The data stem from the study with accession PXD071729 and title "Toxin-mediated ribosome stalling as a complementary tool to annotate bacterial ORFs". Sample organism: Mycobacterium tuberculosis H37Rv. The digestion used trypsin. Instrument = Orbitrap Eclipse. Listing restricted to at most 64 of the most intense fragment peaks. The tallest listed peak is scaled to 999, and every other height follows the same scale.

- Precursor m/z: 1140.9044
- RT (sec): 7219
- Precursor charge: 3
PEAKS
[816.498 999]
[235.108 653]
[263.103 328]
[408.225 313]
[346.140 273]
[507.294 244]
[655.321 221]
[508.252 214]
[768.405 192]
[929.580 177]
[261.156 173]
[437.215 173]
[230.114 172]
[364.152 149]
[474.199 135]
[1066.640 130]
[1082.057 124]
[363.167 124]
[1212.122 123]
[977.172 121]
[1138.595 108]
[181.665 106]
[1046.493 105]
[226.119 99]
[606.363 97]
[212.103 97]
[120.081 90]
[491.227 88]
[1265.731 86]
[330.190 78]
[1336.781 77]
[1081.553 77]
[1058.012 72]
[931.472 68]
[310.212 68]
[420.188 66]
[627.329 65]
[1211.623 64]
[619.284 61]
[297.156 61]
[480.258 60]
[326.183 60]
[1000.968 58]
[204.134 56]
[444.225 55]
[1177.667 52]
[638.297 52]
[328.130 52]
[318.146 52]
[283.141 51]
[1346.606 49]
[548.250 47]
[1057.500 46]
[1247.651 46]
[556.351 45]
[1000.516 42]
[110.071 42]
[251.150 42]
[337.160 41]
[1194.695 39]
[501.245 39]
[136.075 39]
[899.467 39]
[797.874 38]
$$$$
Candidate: DFTQPGGPQAFIYDAAQNYAAQHIPLVVFGGK
Estimated confidence: highly likely
Elemental formula: C159H230N40O45
Share of listed intensity explained: 73%
Bond coverage: 15 of 31
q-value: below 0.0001
Source protein: Aconitate hydratase A (acn, O53166)
Organism: Mycobacterium tuberculosis
Precursor neutral mass: 3419.691 Da
Identified fragments: y8 = 816.50, a2 = 235.11, b2 = 263.10, y4 = 408.23, b3-18 = 346.14, y5 = 507.29, int(PGGPQA) = 508.25, y9 = 929.58, y3 = 261.16, int(PGGPQ) = 437.22, int(TQ) = 230.11, b3 = 364.15, b4-18 = 474.20, y10 = 1066.64, y20(2+) 13C = 1082.06, y22(2+) 13C = 1212.12, int(QP) = 226.12, y6 = 606.36, int(PGG) = 212.10, immonium F = 120.08, y12 = 1265.73, y13 = 1336.78, y20(2+) = 1081.55, int(PLV) = 310.21, int(NYAA) = 420.19, y22(2+) = 1211.62, int(PQA) = 297.16, y2 = 204.13, int(PQAF) = 444.23, y11-17 = 1177.67, int(QPG) = 283.14, int(PLVVF) = 556.35, immonium H = 110.07, int(HI) = 251.15, int(AQH) = 337.16, y11 = 1194.70, immonium Y = 136.08